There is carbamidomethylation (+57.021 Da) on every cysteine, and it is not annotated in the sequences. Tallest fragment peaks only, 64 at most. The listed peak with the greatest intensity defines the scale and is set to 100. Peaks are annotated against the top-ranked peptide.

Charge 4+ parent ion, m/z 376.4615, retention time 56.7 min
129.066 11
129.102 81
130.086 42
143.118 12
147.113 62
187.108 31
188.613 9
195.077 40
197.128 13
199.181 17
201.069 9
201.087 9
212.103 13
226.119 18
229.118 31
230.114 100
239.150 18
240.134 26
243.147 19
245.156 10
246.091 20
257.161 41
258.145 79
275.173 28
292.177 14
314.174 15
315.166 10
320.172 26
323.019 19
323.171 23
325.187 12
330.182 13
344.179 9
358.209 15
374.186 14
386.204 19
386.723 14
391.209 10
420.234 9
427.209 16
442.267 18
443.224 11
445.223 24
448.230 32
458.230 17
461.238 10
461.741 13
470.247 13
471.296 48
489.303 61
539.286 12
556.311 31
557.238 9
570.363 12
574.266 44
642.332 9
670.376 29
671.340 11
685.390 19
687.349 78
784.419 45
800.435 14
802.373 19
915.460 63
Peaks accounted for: y1 +K (147.113); y2 +Q (275.173); y3++ +T (188.613); y4 +L (489.303); y4++ (245.156); b2 +MN (246.091); b3 +K (374.186); b4 +A (445.223); b5 +E (574.266); b6 +L (687.349); b6++ (344.179); b7 +I (800.435); b8 +D (915.460); b8++ (458.230); y1-H2O (129.102); y1-NH3 (130.086); y2-H2O (257.161); y2-NH3 (258.145); y3-H2O (358.209); y4-H2O (471.296); y5-H2O (570.363); y6-H2O (685.390); b4-H2O (427.209); b5-NH3 (557.238); AE internal (201.087); TQ-H2O internal (212.103); ID internal (229.118); TQ internal (230.114); NK internal (243.147); AEL internal (314.174); KAEL internal (442.267); NKAE internal (443.224)
Call: MNKAELIDVLTQK (99%)
Formula: C65H115N17O21S | Precursor error: -0.3 ppm | Bonds covered: 11 of 12 | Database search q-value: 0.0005 | Protein's organism: Mycobacterium tuberculosis

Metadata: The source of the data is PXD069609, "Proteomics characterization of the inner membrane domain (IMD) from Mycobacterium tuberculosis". Sample species: Mycobacterium tuberculosis TBR27. Membrane domains of Mycobacterium tuberculosis were separated by sucrose density gradient into the inner membrane domain (IMD) and the conventional plasma membrane-cell wall fraction (PM-CW). Proteomes were compared in biological triplicates. A separate IP experiment used PyrD-HA to purify IMD vesicles, with wild-type as negative control. Membrane fractions pelleted, SDS-PAGE short run, in-gel trypsin digestion; nanoLC on C18 column, 150 min gradient, Q Exactive DDA, HCD. The sample: material: inner membrane domain fraction; medium: Middlebrook 7H9 with OADC. Digestion was done with trypsin. Mass spectrometer: Q Exactive.